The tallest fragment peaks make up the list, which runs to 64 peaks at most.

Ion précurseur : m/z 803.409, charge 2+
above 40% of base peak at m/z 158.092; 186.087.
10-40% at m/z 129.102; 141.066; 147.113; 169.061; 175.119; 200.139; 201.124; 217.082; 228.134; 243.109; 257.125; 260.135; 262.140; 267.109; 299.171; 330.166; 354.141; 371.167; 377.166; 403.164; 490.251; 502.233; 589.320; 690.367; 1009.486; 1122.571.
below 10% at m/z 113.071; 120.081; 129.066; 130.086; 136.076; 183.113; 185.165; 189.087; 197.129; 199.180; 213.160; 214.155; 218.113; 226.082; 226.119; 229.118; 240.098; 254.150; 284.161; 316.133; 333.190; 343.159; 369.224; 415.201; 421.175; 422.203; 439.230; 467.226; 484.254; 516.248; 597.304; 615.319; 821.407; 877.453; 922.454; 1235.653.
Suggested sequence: NAGQILSTMTVLDDK, 0.99
Intensity explained: 66% | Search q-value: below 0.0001 | Residues the ladder does not order: N1-A2
Ions assigned: 129.07 int(AG); 129.10 y1-H2O; 130.09 y1-NH3; 147.11 y1; 158.09 a2; 169.06 b2-NH3; 183.11 int(LS-H2O); 185.17 int(VL-CO); 186.09 b2; 189.09 int(ST); 201.12 int(LS); 213.16 int(VL); 226.08 b3-NH3; 229.12 int(LD); 243.11 b3; 257.13 int(AGQ); 262.14 y2; 299.17 int(GQI); 354.14 b4-NH3; 371.17 b4; 377.17 y3; 421.18 int(STMT); 467.23 b5-NH3; 484.25 b5; 490.25 y4; 589.32 y5; 690.37 y6; 821.41 y7; 922.45 y8; 1009.49 y9; 1122.57 y10; 1235.65 y11

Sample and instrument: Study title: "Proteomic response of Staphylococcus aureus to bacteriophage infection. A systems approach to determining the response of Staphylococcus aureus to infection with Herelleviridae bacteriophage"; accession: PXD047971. Sample species: Staphylococcus aureus. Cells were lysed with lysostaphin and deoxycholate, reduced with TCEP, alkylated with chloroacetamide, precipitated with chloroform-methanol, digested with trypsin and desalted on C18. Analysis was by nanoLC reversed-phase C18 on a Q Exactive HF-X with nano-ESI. The sample: strain: SA191REV (sequence type 239); material: cells; medium: LB. Digestion was done with trypsin.